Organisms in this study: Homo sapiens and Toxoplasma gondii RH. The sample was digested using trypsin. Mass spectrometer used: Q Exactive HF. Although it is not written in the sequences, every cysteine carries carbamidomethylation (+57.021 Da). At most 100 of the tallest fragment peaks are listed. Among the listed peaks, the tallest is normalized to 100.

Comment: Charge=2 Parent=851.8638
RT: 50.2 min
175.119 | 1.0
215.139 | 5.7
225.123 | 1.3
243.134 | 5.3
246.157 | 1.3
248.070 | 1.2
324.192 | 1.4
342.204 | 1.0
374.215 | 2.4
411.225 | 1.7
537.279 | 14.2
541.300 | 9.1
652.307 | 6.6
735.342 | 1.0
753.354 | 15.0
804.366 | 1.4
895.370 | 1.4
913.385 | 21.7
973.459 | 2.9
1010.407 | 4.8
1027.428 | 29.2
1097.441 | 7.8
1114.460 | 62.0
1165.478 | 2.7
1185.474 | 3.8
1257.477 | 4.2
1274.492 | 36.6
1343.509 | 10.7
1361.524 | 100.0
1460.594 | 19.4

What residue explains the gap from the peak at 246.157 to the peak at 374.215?
The separation is 128.058, consistent with glutamine (Q) at residue mass 128.059.

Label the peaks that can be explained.
y1 = 175.119, a2 = 215.139, b2-18 = 225.123, b2 = 243.134, y2 = 246.157, int(SC) = 248.070, b3-18 = 324.192, b3 = 342.204, y3 = 374.215, b4-18 = 411.225, y4 = 537.279, y5 = 652.307, y6-18 = 735.342, y6 = 753.354, y7-18 = 895.370, y7 = 913.385, y8-17 = 1010.407, y8 = 1027.428, y9-17 = 1097.441, y9 = 1114.460, y10 = 1274.492, y11-18 = 1343.509, y11 = 1361.524, y12 = 1460.594

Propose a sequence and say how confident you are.
ELVSCSNCTDYQAR
Confidence in the match: high, 99%
Other candidates: none in contention

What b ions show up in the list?
b2 and b3.

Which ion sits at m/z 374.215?
What appears at m/z 374.215 is y3, namely the last 3 residues (QAR), charge 1+.

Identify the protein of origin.
Serine--tRNA ligase, cytoplasmic (SARS1, P49591, Homo sapiens), residues 391 to 404 (not unique: other genes encoding it, 1).